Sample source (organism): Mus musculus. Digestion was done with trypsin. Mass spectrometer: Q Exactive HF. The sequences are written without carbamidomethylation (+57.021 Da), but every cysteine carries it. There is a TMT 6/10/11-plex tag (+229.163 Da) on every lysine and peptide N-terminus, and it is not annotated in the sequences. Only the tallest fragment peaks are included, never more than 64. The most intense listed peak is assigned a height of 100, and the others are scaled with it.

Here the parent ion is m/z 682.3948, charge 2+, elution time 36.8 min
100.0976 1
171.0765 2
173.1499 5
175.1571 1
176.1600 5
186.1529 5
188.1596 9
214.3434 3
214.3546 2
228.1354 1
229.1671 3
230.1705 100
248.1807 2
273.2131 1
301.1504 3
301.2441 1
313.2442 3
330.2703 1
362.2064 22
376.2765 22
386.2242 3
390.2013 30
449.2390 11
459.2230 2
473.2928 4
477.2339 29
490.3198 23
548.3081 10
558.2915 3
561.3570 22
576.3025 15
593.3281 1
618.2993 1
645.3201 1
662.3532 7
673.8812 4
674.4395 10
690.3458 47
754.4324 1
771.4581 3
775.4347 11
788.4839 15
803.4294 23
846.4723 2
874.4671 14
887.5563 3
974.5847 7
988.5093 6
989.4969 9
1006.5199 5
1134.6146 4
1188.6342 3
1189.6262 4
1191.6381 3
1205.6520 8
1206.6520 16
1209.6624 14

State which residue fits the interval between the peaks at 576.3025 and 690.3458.
Taking the difference yields 114.0433, in agreement with asparagine (N), residue mass 114.0429.

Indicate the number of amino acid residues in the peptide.
A total of 8 residues.

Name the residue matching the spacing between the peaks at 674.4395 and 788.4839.
Gap 114.0444: asparagine (N), residue mass 114.0429.

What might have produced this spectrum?
CSVNLANK (firm, 99%)

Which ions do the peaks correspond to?
m/z 228.14: internal NL
m/z 230.17: tag ion
m/z 301.15: internal SVN
m/z 362.21: a1
m/z 376.28: y1
m/z 390.20: b1
m/z 449.24: a2
m/z 459.22: b2-18
m/z 473.29: y2-17
m/z 477.23: b2
m/z 490.32: y2
m/z 548.31: a3
m/z 558.29: b3-18
m/z 561.36: y3
m/z 576.30: b3
m/z 662.35: a4
m/z 673.88: prec-17^2
m/z 674.44: y4
m/z 690.35: b4
m/z 771.46: y5-17
m/z 775.43: a5
m/z 788.48: y5
m/z 803.43: b5
m/z 846.47: a6
m/z 874.47: b6
m/z 887.56: y6
m/z 974.58: y7
m/z 988.51: b7

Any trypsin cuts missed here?
No, none.

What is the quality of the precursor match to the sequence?
The error is +4.1 ppm, given a calculated m/z of 682.3920.

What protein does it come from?
Four and a half LIM domains protein 1 (Fhl1, P97447), residues 255 to 262; it is shared, with other genes numbering 1.

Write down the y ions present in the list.
y1, y2, y3, y4, y5, y6 and y7.